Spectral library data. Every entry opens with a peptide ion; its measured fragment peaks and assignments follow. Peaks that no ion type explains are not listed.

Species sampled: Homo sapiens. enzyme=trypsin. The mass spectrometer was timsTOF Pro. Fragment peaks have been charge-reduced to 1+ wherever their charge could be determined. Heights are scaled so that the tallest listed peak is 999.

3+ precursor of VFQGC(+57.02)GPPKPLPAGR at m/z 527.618
219.148 74 a2
286.147 48 y3-NH3
323.208 87 int PPK
383.205 78 y4-NH3
400.229 164 y4
610.369 999 y6
835.516 245 y8
932.568 234 y9
989.587 199 y10
1149.622 104 y11
1206.641 900 y12
1317.675 368 y13-NH3
1334.699 650 y13
1481.774 328 y14
Confidence: 0.99

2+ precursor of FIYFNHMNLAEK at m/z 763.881
233.162 191 a2
261.157 149 b2
330.162 123 y3-NH3
347.193 108 y3
413.195 115 y7-NH3++
424.220 173 b3
478.735 146 y8++
534.251 92 b8++
553.277 135 b4-H2O
574.325 107 y5
625.290 199 y10-NH3++
705.358 357 y6
822.391 65 b6
842.420 334 y7
956.470 198 y8
1067.464 100 b8
1103.533 366 y9
1163.557 81 b9-NH3
1180.573 87 b9
1266.596 949 y10
1380.667 93 b11
1526.750 999 precursor
Confidence: 0.90

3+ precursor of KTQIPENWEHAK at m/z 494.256
218.149 93 y2
454.272 129 b4-NH3
466.242 263 y4-H2O
471.296 584 b4
484.254 495 y4
568.349 94 b5
670.329 437 y5
784.378 999 y6
913.422 259 y7
993.457 91 y8-NH3
1010.474 457 y8
Confidence: 0.99